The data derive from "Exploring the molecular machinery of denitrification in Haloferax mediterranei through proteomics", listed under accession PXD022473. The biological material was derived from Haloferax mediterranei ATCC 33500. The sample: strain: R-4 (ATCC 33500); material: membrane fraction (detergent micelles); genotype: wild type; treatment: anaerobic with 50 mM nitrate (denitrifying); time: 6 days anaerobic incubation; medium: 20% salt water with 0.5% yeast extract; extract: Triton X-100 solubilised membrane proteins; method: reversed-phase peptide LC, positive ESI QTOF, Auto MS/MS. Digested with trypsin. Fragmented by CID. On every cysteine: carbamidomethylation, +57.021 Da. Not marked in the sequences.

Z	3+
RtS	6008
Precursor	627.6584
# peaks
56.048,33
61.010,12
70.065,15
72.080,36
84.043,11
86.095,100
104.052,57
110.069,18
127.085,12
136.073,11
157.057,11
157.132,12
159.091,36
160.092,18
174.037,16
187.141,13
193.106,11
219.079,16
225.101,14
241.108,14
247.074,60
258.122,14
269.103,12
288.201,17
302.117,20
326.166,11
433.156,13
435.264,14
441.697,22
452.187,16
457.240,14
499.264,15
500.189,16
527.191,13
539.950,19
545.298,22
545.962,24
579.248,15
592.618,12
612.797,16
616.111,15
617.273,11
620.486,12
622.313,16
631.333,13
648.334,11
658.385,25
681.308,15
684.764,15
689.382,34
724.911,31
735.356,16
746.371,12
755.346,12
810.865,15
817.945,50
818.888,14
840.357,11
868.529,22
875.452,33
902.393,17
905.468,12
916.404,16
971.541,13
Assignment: MDWALQHMPILQELR [0.99]
PTMs: none | Formula: C84H133N23O22S2 | Monoisotopic mass: 1879.9437 Da | Precursor error: +5.1 ppm | Bond coverage: 10 of 14 | Taxon: Haloferax mediterranei | Precursor neutral mass: 1879.953 Da
Fragment assignments:
y2	288.201
y4	545.298
y5	658.385
y7	868.529
y11(2+)	689.382
y12(2+)	724.911
y13(2+)	817.945
y14(2+)	875.452
b2	247.074
b3	433.156
b5	617.273
b7(2+)	441.697
a2	219.079
internal WA	258.122
internal WALQ	499.264
imm. P	70.065
imm. L/I	86.095
imm. M	104.052
imm. H	110.069
imm. W	159.091